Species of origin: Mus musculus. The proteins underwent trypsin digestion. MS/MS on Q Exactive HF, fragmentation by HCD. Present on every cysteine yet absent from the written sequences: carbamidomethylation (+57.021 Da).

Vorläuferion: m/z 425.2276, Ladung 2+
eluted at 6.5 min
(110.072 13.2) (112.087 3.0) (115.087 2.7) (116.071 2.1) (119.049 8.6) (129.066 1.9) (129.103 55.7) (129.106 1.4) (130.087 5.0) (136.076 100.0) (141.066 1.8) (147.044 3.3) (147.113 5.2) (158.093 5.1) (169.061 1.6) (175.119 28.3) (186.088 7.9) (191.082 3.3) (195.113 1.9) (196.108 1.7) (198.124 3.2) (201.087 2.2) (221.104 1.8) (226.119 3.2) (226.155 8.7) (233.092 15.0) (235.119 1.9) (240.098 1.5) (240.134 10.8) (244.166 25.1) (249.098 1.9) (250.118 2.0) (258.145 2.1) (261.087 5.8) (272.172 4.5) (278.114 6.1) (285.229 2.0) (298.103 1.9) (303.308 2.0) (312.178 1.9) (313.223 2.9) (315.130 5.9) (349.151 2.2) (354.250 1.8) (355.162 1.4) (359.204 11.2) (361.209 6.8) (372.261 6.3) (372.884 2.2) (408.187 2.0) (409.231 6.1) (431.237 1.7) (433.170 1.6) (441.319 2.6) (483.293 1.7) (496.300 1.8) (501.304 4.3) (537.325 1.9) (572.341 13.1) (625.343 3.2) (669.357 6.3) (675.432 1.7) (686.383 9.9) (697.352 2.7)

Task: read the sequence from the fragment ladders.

In neutral form, the 2+ precursor at m/z 425.2276 has a mass of 848.441 Da.

y ladder (C-terminus first), start = water + proton (19.018):
y1 147.113: +128.095 = K
y2 244.166: +97.053 = P
y3 372.261: +128.095 = K
y4 501.304: +129.043 = E
y5 572.341: +71.037 = A
y6 686.383: +114.042 = N
Gap from the last y ion to MH+: 163.06 = Y

b series (read from the N-terminus; start 1.007, a proton):
b2 278.114: +277.107 = possibly N + Y
b3 349.151: +71.037 = A

The matching peptide is YNAEKPK; 848.439 Da is its calculated mass.

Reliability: very high
Marked peaks:
129.103 y1-H2O
130.087 y1-NH3
136.076 imm Y
147.113 y1
158.093 internal NA-CO
186.088 internal NA
201.087 internal AE
226.155 y2-H2O
240.134 internal EK-H2O
244.166 y2
250.118 a2
258.145 internal EK
261.087 b2-NH3
278.114 b2
315.130 internal NAE
349.151 b3
354.250 y3-H2O
372.261 y3
483.293 y4-H2O
501.304 y4
572.341 y5
669.357 y6-NH3
686.383 y6